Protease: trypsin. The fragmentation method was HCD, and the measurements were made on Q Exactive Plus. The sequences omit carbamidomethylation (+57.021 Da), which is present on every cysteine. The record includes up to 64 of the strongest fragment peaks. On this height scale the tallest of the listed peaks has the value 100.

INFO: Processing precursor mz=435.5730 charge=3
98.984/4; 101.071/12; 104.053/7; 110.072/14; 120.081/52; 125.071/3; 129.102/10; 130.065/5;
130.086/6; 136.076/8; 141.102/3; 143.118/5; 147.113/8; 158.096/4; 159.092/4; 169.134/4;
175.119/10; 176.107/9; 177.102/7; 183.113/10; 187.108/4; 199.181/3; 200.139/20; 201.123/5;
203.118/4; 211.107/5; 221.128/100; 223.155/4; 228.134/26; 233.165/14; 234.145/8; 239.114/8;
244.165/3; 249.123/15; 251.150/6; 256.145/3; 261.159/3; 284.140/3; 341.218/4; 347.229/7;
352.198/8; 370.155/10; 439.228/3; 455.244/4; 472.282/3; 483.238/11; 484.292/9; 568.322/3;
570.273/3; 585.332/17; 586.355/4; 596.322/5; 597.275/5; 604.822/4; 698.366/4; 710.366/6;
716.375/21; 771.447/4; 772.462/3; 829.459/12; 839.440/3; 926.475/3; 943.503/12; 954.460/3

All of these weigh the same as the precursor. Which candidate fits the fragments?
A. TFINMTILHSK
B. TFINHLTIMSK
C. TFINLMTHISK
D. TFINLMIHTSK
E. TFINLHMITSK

Candidate C: TFINLMTHISK. Matching the b and y ions to the spectrum gives 6 for A, 5 for B, 9 for C, 7 for D and 6 for E.

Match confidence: very strong, 99%
Assignments:
104.053	imm. M
110.072	imm. H
120.081	imm. F
129.102	y1-H2O
130.086	y1-NH3
147.113	y1
183.113	int(IS-H2O)
200.139	int(IN-CO)
201.123	int(IS)
221.128	a2
223.155	int(HI-CO)
228.134	int(IN)
233.165	int(FI-CO)
234.145	y2
239.114	int(TH)
249.123	b2
251.150	int(HI)
261.159	int(FI)
341.218	int(INL)
347.229	y3
352.198	int(THI)
370.155	int(MTH)
439.228	int(THIS)
483.238	int(LMTH)
484.292	y4
585.332	y5
698.366	y6-H2O
716.375	y6
829.459	y7
926.475	y8-NH3
943.503	y8